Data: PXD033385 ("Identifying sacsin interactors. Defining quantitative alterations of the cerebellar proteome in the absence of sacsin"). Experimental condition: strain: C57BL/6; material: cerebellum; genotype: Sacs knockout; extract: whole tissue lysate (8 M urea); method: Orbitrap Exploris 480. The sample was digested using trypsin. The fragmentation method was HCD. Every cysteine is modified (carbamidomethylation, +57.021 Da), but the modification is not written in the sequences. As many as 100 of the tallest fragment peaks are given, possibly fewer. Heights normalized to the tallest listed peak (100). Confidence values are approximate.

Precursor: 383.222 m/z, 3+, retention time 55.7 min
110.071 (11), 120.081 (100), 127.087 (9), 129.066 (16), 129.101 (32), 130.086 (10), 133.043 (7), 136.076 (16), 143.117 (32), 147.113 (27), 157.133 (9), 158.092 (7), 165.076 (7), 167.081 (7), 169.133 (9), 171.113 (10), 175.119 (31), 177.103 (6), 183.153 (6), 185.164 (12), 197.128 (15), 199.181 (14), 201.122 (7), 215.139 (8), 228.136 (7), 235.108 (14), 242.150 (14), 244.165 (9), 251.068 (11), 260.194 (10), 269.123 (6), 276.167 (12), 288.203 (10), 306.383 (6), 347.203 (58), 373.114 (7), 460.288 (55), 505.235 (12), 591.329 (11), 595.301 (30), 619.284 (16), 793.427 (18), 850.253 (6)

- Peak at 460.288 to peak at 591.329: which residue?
  The match is methionine (M): gap 131.041, residue mass 131.040.

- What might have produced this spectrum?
  GAILTTMLATR
Estimated probability: 0.99
Alternative assignments: none close

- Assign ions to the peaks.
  {"129.066": "b2", "158.092": "y1-NH3", "175.119": "y1", "242.150": "b3", "276.167": "y2", "347.203": "y3", "460.288": "y4", "591.329": "y5", "793.427": "y7"}

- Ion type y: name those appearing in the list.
  y1, y2, y3, y4, y5 and y7.

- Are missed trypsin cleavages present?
  Missed cleavages: none.